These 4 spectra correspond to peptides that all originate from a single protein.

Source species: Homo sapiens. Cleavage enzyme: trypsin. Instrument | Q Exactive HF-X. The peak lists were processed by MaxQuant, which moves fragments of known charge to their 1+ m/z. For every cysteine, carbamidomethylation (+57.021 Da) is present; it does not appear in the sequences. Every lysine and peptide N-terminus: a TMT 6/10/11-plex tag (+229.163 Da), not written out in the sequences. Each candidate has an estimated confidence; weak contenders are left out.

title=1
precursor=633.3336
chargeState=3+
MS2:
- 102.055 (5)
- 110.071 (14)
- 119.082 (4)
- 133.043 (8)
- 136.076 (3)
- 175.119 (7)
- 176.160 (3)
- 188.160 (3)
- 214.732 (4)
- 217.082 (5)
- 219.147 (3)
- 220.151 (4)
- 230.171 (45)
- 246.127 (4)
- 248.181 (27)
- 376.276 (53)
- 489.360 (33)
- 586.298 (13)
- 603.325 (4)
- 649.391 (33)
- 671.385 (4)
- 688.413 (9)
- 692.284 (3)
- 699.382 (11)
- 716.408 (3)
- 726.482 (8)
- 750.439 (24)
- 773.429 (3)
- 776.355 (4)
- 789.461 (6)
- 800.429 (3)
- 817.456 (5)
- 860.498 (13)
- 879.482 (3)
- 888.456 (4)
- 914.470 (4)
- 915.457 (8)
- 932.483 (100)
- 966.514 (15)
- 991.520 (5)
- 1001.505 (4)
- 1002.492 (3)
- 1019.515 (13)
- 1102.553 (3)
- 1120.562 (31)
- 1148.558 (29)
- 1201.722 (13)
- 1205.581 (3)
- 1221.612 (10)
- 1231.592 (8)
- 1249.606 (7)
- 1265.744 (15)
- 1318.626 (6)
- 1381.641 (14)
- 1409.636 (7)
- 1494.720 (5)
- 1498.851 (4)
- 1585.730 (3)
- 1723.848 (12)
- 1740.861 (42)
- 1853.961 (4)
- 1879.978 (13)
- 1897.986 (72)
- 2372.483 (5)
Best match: RCGLTDSETCLK (99%)
Ion assignments: 102.055 [imm E] | 133.043 [imm C(cam)] | 217.082 [internal-TD] | 230.171 [whole tag] | 376.276 [y1] | 489.360 [y2] | 586.298 [b3-NH3] | 603.325 [b3] | 649.391 [y3] | 688.413 [a4] | 699.382 [b4-NH3] | 716.408 [b4] | 750.439 [y4] | 789.461 [a5] | 800.429 [b5-NH3] | 817.456 [b5] | 879.482 [y5] | 914.470 [b6-H2O] | 915.457 [b6-NH3] | 932.483 [b6] | 966.514 [y6] | 991.520 [a7] | 1001.505 [b7-H2O] | 1002.492 [b7-NH3] | 1019.515 [b7] | 1120.562 [a8] | 1148.558 [b8] | 1221.612 [a9] | 1231.592 [b9-H2O] | 1249.606 [b9] | 1381.641 [a10] | 1409.636 [b10] | 1494.720 [y11-H2O] | 1897.986 [precursor]

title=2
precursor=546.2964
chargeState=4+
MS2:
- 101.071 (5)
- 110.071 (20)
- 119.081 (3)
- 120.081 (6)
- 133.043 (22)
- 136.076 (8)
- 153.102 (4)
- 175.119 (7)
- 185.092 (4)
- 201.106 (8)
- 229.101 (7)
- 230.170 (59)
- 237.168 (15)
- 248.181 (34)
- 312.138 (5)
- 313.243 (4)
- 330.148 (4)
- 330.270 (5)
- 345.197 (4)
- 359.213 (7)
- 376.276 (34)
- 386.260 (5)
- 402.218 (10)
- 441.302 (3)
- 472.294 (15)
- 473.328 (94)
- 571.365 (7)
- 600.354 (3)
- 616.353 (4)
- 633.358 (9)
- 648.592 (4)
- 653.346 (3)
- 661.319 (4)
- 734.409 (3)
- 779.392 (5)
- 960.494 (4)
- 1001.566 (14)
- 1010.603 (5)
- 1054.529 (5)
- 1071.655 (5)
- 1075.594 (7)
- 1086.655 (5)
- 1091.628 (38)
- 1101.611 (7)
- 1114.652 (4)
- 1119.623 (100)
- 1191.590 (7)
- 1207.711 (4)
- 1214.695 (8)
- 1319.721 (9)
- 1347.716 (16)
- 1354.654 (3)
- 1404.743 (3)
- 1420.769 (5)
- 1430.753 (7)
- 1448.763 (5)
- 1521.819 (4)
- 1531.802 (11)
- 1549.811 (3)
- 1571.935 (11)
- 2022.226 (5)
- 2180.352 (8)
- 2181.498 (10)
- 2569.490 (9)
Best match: DGVCTKPMTTCPK (99%)
Ion assignments: 133.043 [imm C(cam)] | 201.106 [internal-PM-CO] | 229.101 [internal-PM] | 230.170 [whole tag] | 237.168 [y2^2] | 312.138 [internal-PMT-H2O] | 330.148 [internal-PMT] | 345.197 [b1] | 376.276 [y1] | 402.218 [b2] | 473.328 [y2] | 633.358 [y3] | 661.319 [b4] | 734.409 [y4] | 1091.628 [a6] | 1101.611 [b6-H2O] | 1119.623 [b6] | 1319.721 [a8] | 1347.716 [b8] | 1420.769 [a9] | 1430.753 [b9-H2O] | 1448.763 [b9] | 1521.819 [a10] | 1531.802 [b10-H2O] | 1549.811 [b10]

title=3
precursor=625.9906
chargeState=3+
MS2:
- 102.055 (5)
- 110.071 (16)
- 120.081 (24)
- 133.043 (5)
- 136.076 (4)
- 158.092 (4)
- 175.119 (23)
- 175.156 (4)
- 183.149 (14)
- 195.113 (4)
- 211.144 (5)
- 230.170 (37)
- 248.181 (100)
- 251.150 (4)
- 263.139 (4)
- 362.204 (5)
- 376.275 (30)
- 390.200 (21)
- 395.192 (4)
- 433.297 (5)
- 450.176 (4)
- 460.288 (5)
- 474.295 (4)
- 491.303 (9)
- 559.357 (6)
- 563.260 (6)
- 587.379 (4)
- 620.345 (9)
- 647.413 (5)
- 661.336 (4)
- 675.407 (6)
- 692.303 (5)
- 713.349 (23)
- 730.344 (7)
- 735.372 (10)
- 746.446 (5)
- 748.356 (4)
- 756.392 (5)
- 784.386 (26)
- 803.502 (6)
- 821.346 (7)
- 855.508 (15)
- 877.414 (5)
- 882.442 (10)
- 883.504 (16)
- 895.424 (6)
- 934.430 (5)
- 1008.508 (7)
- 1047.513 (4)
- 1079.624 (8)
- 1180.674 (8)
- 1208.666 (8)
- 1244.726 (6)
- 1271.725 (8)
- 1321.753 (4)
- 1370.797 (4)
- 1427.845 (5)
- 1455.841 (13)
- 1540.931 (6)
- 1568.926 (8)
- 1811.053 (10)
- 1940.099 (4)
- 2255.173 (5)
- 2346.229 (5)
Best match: CPPEAPIFDEDK (99%)
Ion assignments: 102.055 [imm E] | 120.081 [imm F] | 133.043 [imm C(cam)] | 230.170 [whole tag] | 362.204 [a1] | 376.275 [y1] | 390.200 [b1] | 395.192 [internal-PPEA] | 491.303 [y2] | 620.345 [y3] | 713.349 [b4] | 735.372 [y4] | 756.392 [a5] | 784.386 [b5] | 882.442 [y5]

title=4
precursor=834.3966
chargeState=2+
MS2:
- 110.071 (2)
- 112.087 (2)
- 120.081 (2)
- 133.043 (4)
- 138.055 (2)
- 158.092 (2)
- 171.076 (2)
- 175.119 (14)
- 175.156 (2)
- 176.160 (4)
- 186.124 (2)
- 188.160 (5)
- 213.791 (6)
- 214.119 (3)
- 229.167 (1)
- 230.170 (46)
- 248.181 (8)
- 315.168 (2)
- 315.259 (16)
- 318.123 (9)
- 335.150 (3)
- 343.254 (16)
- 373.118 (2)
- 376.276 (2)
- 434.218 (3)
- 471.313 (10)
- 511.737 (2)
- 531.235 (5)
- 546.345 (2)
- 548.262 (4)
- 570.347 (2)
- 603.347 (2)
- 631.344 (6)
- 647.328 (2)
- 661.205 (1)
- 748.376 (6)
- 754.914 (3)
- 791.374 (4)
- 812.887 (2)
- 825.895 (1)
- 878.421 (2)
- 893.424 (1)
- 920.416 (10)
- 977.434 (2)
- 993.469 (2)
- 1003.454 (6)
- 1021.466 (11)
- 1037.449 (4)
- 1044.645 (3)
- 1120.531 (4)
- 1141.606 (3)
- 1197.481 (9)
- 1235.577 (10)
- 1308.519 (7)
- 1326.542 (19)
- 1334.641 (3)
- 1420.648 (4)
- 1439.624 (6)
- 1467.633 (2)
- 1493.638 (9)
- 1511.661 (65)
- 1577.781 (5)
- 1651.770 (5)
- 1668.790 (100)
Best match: IQCCETVNVCR (99%)
Ion assignments: 112.087 [imm R-NH3] | 133.043 [imm C(cam)] | 158.092 [y1-NH3] | 175.119 [y1] | 230.170 [whole tag] | 315.168 [internal-TVN] | 315.259 [a1] | 318.123 [y2-NH3] | 335.150 [y2] | 343.254 [b1] | 434.218 [y3] | 471.313 [b2] | 531.235 [y4-NH3] | 548.262 [y4] | 603.347 [a3] | 631.344 [b3] | 647.328 [y5] | 748.376 [y6] | 791.374 [b4] | 920.416 [b5] | 993.469 [a6] | 1003.454 [b6-H2O] | 1021.466 [b6] | 1037.449 [y8] | 1120.531 [b7] | 1197.481 [y9] | 1308.519 [y10-NH3]

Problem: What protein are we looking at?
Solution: Mucin-5AC (MUC5AC, P98088).